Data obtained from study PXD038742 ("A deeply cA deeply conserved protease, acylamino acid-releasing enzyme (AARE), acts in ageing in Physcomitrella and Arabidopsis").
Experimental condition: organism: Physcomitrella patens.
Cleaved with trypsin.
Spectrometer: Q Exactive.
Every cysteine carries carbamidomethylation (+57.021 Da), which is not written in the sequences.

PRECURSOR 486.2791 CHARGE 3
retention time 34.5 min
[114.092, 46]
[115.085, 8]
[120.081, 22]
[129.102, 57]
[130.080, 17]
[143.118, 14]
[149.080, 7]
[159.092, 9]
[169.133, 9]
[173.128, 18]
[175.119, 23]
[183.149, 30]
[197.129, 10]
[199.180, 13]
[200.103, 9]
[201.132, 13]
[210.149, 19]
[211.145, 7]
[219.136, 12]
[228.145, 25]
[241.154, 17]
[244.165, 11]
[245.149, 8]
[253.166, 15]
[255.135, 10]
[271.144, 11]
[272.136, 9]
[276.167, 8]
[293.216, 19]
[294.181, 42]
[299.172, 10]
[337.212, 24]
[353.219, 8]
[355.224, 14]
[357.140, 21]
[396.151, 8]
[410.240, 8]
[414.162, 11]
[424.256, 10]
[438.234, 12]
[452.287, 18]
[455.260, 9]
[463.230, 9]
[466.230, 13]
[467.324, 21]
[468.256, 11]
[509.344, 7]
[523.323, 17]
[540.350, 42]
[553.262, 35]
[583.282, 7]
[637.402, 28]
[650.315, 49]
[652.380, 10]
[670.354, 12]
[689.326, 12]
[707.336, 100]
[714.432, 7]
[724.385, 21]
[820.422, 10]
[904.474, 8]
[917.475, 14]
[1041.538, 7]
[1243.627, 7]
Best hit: LKVAQPLGPSGDFK
Assignment confidence: medium, 70%
Alternatives: IKVAQPLGPSGDFK (very low, 30%)
Observed mass: 1455.815 Da
Peak identities (first sequence):
294.181 → y2
466.230 → y4
553.262 → y5
650.315 → y6
707.336 → y7
820.422 → y8
917.475 → y9
540.350 → b5
637.402 → b6
129.102 → y1-H2O
689.326 → y7-H2O
523.323 → b5-NH3
299.172 → VAQ internal
357.140 → PSGD internal
410.240 → AQPL internal
120.081 → Imm-F